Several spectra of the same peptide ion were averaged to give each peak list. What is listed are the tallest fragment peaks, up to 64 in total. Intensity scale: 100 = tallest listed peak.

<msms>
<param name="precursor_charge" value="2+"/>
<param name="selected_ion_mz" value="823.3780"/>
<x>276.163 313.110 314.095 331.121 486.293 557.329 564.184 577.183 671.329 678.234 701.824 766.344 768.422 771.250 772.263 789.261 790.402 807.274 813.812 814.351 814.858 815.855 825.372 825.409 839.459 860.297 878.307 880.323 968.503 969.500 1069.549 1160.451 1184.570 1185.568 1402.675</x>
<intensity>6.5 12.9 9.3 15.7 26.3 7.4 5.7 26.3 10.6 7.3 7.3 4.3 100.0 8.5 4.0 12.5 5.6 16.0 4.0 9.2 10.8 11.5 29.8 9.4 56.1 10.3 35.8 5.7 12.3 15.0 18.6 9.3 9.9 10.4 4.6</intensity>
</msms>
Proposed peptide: DQSMDTEAPNAPITR [99%]
Mods: none | Calculated monoisotopic mass: 1644.7413 Da | Share of listed intensity explained: 81% | Bonds covered: 10 of 14 | Order not shown by the fragments: D1-Q2, P9-N10, P12-I13, T14-R15
Labelled peaks:
mz,ion
276.16,y2
313.11,b3-H2O
314.10,b3-NH3
331.12,b3
486.29,y4
557.33,y5
577.18,b5
678.23,b6
701.82,y13 2+
768.42,y7
789.26,b7-H2O
807.27,b7
814.35,parent-H2O 2+
814.86,parent-NH3 2+
839.46,y8
860.30,b8-H2O
878.31,b8
968.50,y9
969.50,y9 isotope
1069.55,y10
1160.45,b11
1184.57,y11
1185.57,y11 isotope

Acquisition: The biological material was derived from Zea mays. Fragmentation: CID.